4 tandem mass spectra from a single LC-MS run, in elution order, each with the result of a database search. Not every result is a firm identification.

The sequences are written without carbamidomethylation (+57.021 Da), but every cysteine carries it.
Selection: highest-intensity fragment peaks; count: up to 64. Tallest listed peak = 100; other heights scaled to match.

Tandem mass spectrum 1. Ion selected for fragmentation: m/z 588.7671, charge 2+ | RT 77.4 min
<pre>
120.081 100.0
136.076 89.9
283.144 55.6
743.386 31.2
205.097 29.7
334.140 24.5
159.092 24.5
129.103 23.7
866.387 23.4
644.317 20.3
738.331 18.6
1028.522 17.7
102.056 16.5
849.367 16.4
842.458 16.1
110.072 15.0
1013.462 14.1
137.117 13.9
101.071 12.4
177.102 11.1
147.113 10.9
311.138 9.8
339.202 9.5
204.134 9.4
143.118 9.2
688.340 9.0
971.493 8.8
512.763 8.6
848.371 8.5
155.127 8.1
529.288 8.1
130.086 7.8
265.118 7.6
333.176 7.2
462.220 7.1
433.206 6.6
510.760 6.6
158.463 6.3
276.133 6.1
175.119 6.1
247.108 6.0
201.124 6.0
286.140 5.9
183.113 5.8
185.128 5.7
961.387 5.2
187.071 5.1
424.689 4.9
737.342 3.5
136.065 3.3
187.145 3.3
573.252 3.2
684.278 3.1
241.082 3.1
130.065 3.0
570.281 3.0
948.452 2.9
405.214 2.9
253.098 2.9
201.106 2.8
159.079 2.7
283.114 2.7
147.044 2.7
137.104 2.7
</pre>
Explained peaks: 147.113 y1 +K | 204.134 y2 +G | 333.176 y3 +E | 462.220 y4 +E | 738.331 y6 +FQ[Deamidated] | 866.387 y7 +Q | 1013.462 y8 +F | 311.138 b2 +YF | 129.103 y1-H2O | 130.086 y1-NH3 | 573.252 y5-H2O | 848.371 y7-H2O | 849.367 y7-NH3 | 424.689 y7-H2O++ | 283.144 a2 | 187.071 internal EG | 276.133 internal FQ | 101.071 imm(Q) | 102.056 imm(E) | 120.081 imm(F) | 136.076 imm(Y)
Candidate sequences:
  YFQFQ[Deamidated]EEGK, probability 98%
Theoretical neutral mass: 1175.5135 Da | Precursor mass error: +5.2 ppm | Intensity explained: 54% | Order taken from the database: F4-Q5

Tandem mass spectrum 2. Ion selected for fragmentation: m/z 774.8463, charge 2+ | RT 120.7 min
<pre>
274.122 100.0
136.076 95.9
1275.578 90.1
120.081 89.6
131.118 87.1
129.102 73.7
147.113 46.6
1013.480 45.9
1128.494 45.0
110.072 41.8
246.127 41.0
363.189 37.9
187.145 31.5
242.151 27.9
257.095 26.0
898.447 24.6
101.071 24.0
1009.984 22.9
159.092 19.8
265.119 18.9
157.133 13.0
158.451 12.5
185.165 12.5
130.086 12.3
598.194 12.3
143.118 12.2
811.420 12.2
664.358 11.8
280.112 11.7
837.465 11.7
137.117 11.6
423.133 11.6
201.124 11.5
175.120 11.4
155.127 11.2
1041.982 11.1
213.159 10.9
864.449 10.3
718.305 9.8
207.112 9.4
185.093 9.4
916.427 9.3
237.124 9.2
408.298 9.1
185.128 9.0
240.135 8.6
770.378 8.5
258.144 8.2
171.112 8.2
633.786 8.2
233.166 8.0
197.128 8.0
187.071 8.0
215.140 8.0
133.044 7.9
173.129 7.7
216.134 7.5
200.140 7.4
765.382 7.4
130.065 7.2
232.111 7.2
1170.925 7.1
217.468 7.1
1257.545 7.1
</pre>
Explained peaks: 147.113 y1 +K | 363.189 y3 +SE | 664.358 y6 +STI | 811.420 y7 +F | 898.447 y8 +S | 1013.480 y9 +N[Deamidated] | 1128.494 y10 +D | 1275.578 y11 +F | 718.305 y12++ +C | 274.122 b2 +LC | 129.102 y1-H2O | 130.086 y1-NH3 | 258.144 y2-H2O | 246.127 a2 | 173.129 internal IS-CO | 187.145 internal TI-CO | 197.128 internal TI-H2O | 201.124 internal IS | 215.140 internal TI | 423.133 internal CFD | 120.081 imm(F) | 133.044 imm(C(cam))
Candidate sequences:
  LCFDN[Deamidated]SFSTISEK, probability 99%
Theoretical neutral mass: 1547.6814 Da | Precursor mass error: -2.1 ppm | Intensity explained: 52% | Order taken from the database: S8-I10, S11-E12

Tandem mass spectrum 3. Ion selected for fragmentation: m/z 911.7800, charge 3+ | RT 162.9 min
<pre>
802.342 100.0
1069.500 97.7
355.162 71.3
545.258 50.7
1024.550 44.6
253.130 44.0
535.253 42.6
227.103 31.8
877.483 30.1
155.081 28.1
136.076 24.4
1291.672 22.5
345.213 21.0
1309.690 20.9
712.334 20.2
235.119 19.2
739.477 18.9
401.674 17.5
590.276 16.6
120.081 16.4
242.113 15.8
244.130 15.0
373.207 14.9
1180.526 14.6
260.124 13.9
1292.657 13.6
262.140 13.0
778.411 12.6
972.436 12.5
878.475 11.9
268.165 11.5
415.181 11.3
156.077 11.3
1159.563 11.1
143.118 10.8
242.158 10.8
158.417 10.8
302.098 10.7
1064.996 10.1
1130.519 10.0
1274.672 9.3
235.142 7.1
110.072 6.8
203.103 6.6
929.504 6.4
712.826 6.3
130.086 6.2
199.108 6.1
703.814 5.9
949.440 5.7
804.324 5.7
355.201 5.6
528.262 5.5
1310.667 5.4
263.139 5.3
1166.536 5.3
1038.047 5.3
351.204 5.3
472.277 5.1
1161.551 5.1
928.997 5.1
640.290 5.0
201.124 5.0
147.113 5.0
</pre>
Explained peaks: 147.113 y1 +K | 262.140 y2 +D | 545.258 y5 +PGE | 802.342 y7 +PC | 401.674 y7++ | 972.436 y9 +GL | 1069.500 y10 +P | 535.253 y10++ | 712.334 y13++ +PEQ | 302.098 b3 +DEG | 415.181 b4 +L | 528.262 b5 +I | 778.411 b7 +IH | 877.483 b8 +V | 1024.550 b9 +F | 1309.690 b12 +PST | 130.086 y1-NH3 | 244.130 y2-H2O | 1180.526 y11-NH3 | 590.276 y11-H2O++ | 703.814 y13-NH3++ | 1291.672 b12-H2O | 155.081 internal PG | 199.108 internal TP | 227.103 internal PE | 268.165 internal PGL | 355.162 internal PEQ | 640.290 internal PSTPEQ | 110.072 imm(H) | 120.081 imm(F)
Candidate sequences:
  DEGLIIHVFPSTPEQPGLPCPGEDK picked at isotope +1, probability 85%
Theoretical neutral mass: 2731.3163 Da | Intensity explained: 67% | Order taken from the database: D1-G3, I6-H7, P10-T12, P13-Q15, G17-L18, P19-C20, P21-E23

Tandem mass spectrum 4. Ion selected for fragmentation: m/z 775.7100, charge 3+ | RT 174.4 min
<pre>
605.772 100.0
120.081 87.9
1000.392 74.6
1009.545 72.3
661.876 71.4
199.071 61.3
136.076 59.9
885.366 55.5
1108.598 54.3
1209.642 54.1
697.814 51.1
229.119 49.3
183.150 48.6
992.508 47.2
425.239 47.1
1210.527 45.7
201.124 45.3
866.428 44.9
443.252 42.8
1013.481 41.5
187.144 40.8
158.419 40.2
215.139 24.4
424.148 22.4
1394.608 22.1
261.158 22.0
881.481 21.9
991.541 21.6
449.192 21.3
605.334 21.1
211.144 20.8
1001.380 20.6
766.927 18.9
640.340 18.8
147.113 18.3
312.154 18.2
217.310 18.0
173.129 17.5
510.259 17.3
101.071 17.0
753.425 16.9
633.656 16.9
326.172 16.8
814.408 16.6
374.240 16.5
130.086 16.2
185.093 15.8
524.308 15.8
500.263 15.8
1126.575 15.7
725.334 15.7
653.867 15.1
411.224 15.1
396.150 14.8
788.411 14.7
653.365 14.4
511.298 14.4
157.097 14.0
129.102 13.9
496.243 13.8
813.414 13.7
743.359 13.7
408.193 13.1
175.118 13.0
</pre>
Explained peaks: 175.118 y1 +R | 449.192 y3 +CN | 725.334 y5 +YL | 885.366 y6 +C | 1000.392 y7 +D | 1210.527 y9 +PI | 605.772 y9++ | 1394.608 y11 +PS | 697.814 y11++ | 261.158 b2 +FL | 743.359 b7-NH3 | 813.414 b8-H2O | 814.408 b8-NH3 | 1009.545 b10-H2O | 326.172 internal PID | 101.071 imm(Q) | 120.081 imm(F) | 136.076 imm(Y)
Candidate sequences:
  FLQNSLGAVPSPIDCYLCNR picked at isotope +1, probability 60%
  FLQN[Deamidated]SLGAVPSPIDCYLCNR, probability 20%
  FLQ[Deamidated]NSLGAVPSPIDCYLCNR, probability 10%

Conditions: In terms of species, the sample is from Homo sapiens. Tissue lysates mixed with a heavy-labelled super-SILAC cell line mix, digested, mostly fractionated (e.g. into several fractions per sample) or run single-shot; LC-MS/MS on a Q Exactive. Digestion protease: trypsin. Tandem mass spectra were obtained by HCD.